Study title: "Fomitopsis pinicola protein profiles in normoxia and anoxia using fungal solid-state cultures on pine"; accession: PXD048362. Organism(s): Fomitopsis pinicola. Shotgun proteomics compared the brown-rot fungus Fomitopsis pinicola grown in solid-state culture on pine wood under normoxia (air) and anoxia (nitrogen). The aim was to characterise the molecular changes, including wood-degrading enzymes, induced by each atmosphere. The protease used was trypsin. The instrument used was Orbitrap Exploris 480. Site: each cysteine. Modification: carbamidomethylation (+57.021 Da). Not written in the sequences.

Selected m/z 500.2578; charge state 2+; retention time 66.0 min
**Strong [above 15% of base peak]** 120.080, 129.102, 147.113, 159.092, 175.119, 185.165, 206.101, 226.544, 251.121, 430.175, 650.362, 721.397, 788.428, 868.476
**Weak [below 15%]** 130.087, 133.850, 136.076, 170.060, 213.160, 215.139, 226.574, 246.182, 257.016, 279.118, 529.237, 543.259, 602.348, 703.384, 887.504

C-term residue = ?
R (arginine).

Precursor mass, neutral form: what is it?
In daltons, 998.501, from (m/z − 1.00728) × 2.

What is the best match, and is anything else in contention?
MFATNLFR, 0.99

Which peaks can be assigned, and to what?
imm. F	120.080
y1	175.119
a2	251.121
b2	279.118
y5	650.362
y6-H2O	703.384
y6	721.397
y7	868.476

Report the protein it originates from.
Serine/threonine-protein phosphatase 2A 56 kDa regulatory subunit (DAEQUDRAFT_728712, A0A165P3Q0, Daedalea quercina), residues 244 to 251 (not unique: other genes encoding it, 1).

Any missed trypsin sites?
No, none.